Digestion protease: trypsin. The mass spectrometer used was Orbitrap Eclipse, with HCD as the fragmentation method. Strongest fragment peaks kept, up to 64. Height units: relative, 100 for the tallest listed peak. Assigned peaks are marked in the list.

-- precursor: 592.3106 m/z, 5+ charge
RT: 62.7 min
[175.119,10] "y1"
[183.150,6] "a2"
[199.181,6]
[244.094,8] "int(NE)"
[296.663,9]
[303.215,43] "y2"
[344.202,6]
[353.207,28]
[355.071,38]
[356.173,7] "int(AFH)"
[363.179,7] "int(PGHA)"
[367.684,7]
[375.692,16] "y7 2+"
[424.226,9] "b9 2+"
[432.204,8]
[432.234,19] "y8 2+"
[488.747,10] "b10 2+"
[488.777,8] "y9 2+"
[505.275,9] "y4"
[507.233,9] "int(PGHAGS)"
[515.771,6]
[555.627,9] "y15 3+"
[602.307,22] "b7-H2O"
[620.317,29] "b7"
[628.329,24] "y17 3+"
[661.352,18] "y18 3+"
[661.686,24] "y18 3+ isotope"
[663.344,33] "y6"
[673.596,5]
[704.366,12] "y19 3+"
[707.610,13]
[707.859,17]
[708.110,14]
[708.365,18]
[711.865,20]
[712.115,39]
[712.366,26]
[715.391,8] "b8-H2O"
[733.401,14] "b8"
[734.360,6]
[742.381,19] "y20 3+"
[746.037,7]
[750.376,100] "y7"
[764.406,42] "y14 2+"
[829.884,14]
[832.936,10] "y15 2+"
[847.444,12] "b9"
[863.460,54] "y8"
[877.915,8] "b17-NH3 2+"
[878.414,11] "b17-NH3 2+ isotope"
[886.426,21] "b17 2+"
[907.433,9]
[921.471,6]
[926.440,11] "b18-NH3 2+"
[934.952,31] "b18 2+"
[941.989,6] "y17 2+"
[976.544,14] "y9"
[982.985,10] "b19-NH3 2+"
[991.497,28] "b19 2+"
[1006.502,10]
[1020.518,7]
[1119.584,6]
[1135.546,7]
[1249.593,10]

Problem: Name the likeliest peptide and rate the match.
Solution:
1. LPGHAGSINEVAFHPDEPIILSASSDKR (0.99)

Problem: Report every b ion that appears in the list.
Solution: b7, b8, b9, b10, b17, b18 and b19.

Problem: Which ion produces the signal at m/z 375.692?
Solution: The annotation at m/z 375.692 is y7 2+, which stands for the last 7 residues (SASSDKR), charge 2+.

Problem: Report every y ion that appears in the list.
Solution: y1, y2, y4, y6, y7, y8, y9, y14, y15, y17, y18, y19 and y20.

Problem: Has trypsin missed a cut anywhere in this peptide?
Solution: The count is 1, after K27.